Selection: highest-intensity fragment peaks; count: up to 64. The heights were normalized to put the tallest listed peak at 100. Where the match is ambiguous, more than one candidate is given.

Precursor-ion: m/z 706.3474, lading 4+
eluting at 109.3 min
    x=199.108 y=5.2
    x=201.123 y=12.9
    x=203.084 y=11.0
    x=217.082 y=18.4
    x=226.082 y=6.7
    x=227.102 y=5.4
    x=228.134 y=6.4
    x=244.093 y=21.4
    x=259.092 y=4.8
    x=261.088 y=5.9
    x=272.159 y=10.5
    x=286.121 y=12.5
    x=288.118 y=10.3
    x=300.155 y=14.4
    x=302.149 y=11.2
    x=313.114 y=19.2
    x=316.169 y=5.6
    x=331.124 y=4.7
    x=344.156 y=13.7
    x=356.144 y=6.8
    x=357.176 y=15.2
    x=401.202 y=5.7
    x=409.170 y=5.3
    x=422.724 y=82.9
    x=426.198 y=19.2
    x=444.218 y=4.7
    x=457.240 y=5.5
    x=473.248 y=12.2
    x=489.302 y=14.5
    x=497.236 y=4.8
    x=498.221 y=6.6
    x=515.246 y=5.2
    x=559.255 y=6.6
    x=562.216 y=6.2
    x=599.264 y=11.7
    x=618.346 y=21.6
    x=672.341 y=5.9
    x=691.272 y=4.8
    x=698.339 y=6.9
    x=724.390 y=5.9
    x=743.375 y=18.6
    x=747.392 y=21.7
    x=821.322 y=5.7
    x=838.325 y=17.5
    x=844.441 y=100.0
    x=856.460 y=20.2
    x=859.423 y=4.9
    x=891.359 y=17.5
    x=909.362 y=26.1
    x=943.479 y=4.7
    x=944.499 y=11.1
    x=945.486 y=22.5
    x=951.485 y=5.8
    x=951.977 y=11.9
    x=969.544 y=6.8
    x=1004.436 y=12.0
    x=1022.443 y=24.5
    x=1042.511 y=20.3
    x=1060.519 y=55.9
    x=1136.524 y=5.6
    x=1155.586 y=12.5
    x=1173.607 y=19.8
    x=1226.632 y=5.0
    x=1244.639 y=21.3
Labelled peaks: y5 at 489.302; y6 at 618.346; y7 at 747.392; y8 at 844.441; y8^2 at 422.724; y9 at 945.486; y9^2 at 473.248; y10 at 1060.519; y11 at 1173.607; y12 at 1244.639; b5 at 562.216; b7 at 838.325; b8 at 909.362; b9 at 1022.443; y10-18 at 1042.511; y11-18 at 1155.586; y12-18 at 1226.632; b3-18 at 286.121; b6-18 at 691.272; b8-18 at 891.359; b9-18 at 1004.436; internal TP at 199.108; internal SL at 201.123; internal ES at 217.082; internal NE-18 at 226.082; internal PE at 227.102; internal LN at 228.134; internal NE at 244.093; internal EE at 259.092; internal ME at 261.088; internal SLA at 272.159; internal AID at 300.155; internal NES-18 at 313.114; internal NES at 331.124; internal PEE at 356.144; internal LNE at 357.176; internal ESLA at 401.202; internal PEEGSV at 599.264
Sequences that fit:
1. ATMEEFEALLNESLAIDTPEEGSVVK, 90%
Molecular formula: C122H196N28O46S | Precursor mass error: +0.9 ppm | Matched intensity: 76% | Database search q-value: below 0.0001 | Measured neutral mass: 2821.360 Da

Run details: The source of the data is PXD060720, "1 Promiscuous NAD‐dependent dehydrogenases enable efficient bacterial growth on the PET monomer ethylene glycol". The sample under study is from Paracoccus denitrificans SD1. Sample details: material: cells. Digestion: trypsin. Acquisition: HCD on Orbitrap Exploris 480.